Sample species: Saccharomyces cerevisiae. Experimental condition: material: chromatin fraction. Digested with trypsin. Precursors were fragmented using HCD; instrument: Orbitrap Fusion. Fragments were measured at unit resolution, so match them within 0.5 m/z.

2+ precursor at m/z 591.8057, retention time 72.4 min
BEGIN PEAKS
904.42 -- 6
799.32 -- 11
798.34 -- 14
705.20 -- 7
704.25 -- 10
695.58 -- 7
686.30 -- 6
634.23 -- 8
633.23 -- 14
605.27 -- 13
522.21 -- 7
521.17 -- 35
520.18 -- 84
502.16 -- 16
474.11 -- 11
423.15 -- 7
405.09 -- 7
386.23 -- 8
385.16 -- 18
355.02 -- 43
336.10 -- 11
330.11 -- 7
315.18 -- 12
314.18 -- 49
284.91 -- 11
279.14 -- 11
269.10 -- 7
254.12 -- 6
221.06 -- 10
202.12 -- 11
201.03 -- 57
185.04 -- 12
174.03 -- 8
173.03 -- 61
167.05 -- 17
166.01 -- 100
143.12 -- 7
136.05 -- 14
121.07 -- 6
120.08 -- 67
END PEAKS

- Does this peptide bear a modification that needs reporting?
  None to report.

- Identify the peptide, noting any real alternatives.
  - SIIAPSYGDIF, very strong, 99%

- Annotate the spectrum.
  120.08 (imm. F), 136.05 (imm. Y), 166.01 (y1), 173.03 (a2), 201.03 (b2), 279.14 (y2), 314.18 (b3), 385.16 (b4), 798.34 (y7), 904.42 (b9)

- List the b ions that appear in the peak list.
  b2, b3, b4 and b9.

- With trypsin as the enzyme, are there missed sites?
  None were missed.

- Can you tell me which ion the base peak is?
  The peak at m/z 166.01 is the ion y1, which here means the last residue (F), charge 1+.